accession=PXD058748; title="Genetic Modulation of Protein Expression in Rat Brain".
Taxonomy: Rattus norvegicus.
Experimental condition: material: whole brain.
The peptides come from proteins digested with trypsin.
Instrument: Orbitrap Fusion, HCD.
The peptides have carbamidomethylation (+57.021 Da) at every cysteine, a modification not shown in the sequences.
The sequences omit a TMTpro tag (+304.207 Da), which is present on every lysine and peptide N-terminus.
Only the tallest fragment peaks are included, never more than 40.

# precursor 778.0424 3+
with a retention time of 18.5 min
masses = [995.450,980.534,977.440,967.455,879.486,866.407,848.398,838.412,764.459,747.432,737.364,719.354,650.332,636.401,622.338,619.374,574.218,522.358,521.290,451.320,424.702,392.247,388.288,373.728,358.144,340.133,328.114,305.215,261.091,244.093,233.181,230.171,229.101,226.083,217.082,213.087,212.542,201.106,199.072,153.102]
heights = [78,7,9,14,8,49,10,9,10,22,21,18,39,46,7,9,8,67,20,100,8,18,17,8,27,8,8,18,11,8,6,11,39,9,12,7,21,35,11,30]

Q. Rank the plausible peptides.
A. SEESEEPMETDQNAK - confident

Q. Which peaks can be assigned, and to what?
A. 199.072 [int(ES-H2O)], 201.106 [int(PM-CO)], 217.082 [int(ES)], 229.101 [int(PM)], 244.093 [int(DQ)], 261.091 [int(ME)], 305.215 [whole tag], 340.133 [int(EPM-H2O)], 358.144 [int(EPM)], 392.247 [b1], 451.320 [y1], 521.290 [b2], 522.358 [y2], 574.218 [int(PMETD)], 619.374 [y3-NH3], 622.338 [a3], 636.401 [y3], 650.332 [b3], 719.354 [b4-H2O], 737.364 [b4], 747.432 [y4-NH3], 764.459 [y4], 838.412 [a5], 848.398 [b5-H2O], 866.407 [b5], 879.486 [y5], 967.455 [a6], 977.440 [b6-H2O], 980.534 [y6], 995.450 [b6]

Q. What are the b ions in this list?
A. b1, b2, b3, b4, b5 and b6.

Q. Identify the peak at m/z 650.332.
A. The peak at m/z 650.332 is b3: the first 3 residues (SEE), charge 1+.